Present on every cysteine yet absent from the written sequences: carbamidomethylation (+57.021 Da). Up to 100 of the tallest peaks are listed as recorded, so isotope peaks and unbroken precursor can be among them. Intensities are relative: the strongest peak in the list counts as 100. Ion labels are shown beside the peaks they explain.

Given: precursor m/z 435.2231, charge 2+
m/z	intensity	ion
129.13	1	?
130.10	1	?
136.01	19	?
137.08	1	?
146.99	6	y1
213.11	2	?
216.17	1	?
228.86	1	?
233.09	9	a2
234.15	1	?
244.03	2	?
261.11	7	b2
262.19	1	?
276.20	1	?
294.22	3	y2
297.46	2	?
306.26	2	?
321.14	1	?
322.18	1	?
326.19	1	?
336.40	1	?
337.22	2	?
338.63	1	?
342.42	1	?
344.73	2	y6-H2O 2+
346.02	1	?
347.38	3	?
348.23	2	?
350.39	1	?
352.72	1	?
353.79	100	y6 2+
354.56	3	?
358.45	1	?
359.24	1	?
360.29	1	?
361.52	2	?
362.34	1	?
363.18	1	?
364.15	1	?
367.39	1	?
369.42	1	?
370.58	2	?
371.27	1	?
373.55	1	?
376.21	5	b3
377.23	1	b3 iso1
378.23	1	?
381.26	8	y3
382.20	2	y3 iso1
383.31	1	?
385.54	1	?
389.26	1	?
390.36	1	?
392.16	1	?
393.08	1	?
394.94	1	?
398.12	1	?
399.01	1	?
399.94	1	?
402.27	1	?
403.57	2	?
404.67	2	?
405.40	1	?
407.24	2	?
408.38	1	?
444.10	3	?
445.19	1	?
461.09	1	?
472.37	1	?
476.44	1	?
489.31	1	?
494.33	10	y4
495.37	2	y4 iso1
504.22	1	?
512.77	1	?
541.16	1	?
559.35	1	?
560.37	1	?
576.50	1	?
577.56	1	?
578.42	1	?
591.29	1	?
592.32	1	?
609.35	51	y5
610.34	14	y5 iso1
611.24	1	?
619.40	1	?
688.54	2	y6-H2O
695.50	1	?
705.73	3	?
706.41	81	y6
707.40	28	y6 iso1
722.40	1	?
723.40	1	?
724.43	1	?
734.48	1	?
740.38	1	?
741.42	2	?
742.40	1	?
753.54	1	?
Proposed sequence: YPDLSFK
P(correct): 99%
Next best: none found
Precursor error: -1.6 ppm
Explained intensity: 74%
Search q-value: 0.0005
Protein: Lppt protein (mhp384, Q600S0)
Position in protein: 113-119
Organism: Mesomycoplasma hyopneumoniae
Neutral mass: 868.432 Da

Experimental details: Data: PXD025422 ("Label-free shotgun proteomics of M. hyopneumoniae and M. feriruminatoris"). Species in the dataset: Mesomycoplasma hyopneumoniae 232 and Mycoplasma feriruminatoris. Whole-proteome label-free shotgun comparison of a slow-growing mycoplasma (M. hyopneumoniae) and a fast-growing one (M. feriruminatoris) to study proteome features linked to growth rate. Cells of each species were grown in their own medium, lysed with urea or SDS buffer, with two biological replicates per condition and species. The sample: strain: 232; material: cells; medium: Hayflick medium without glucose with 0.5% sodium pyruvate; time: 48 h growth. The digesting enzyme was trypsin. These are CID spectra acquired on LTQ Orbitrap Velos. Fragment tolerance: 0.5 m/z.